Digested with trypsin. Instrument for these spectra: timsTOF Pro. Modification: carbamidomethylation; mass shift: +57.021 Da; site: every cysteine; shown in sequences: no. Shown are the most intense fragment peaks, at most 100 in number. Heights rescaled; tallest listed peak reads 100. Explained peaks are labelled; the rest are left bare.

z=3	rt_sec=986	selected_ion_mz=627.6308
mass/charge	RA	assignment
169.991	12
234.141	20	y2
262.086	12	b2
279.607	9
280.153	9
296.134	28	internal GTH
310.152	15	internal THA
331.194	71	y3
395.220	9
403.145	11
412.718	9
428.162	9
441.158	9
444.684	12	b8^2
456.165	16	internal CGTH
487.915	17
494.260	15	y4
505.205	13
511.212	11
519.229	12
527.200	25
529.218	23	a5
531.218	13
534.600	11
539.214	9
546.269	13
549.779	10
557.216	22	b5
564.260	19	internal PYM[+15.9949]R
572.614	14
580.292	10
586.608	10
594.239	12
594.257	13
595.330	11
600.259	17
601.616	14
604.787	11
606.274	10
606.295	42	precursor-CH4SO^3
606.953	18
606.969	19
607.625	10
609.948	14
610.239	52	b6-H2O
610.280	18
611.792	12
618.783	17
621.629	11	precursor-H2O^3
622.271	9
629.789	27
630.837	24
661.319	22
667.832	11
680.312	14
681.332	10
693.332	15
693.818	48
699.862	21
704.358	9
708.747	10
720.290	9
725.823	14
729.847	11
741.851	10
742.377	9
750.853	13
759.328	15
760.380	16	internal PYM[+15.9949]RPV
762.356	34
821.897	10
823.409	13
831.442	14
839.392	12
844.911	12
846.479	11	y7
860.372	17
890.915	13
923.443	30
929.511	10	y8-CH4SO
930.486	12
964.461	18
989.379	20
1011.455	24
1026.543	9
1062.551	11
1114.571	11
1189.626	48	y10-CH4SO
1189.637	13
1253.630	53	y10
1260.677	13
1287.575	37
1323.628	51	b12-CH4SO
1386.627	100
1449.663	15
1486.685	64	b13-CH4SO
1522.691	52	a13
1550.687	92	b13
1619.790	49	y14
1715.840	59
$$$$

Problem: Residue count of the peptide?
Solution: Residues: 16.

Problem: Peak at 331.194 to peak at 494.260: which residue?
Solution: The gap equals 163.066 and corresponds to tyrosine (Y), which has a residue mass of 163.063.

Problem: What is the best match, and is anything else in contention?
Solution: {"TCGTHAPYM[+15.9949]RPVYPSK": "secure"}